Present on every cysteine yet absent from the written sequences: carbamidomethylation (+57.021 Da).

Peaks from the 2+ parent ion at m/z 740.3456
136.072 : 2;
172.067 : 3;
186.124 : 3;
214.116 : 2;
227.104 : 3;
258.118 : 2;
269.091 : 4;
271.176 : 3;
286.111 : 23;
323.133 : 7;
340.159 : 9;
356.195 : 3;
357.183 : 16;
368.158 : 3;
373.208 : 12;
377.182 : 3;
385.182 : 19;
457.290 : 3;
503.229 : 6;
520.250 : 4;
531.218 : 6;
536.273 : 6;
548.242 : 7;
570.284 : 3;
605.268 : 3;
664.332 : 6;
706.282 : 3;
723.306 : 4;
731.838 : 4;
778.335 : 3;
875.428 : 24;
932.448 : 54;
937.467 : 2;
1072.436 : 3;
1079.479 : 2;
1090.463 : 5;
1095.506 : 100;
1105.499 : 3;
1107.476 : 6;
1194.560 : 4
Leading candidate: GNNVYGPNQYPEK
Posterior probability: 99%
Modified residues: none | Calculated monoisotopic mass: 1478.6790 Da | Mass error: -1.6 ppm | Intensity explained: 83% | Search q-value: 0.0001 | Residues whose order the peaks leave open: G1-N3, P7-N8, P11-K13
Annotated peaks: 373.208 = y3+, 536.273 = y4+, 664.332 = y5+, 875.428 = y7+, 932.448 = y8+, 1095.506 = y9+, 1194.560 = y10+, 286.111 = b3+, 385.182 = b4+, 548.242 = b5+, 605.268 = b6+, 1107.476 = b10+, 269.091 = b3-NH3+, 368.158 = b4-NH3+, 531.218 = b5-NH3+, 1090.463 = b10-NH3+, 258.118 = a3+, 520.250 = a5+, 731.838 = precursor-NH3++, 186.124 = int. NV-CO, 214.116 = int. NV, 227.104 = int. PE, 340.159 = int. PNQ, 377.182 = int. NVY

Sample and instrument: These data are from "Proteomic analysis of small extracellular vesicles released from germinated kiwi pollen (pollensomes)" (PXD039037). The origin of the sample is Actinidia chinensis. Extracellular vesicles (pollensomes) were isolated from the medium of kiwi pollen germinated in vitro and profiled by proteomics. The aim was to characterise the vesicle proteome and its markers such as ALIX homolog. Conditions of this sample: material: extracellular vesicles from pollen; treatment: germinated pollen; medium: germination medium (10% sucrose, boric acid, calcium nitrate). For digestion, trypsin was used. Run on TripleTOF 6600.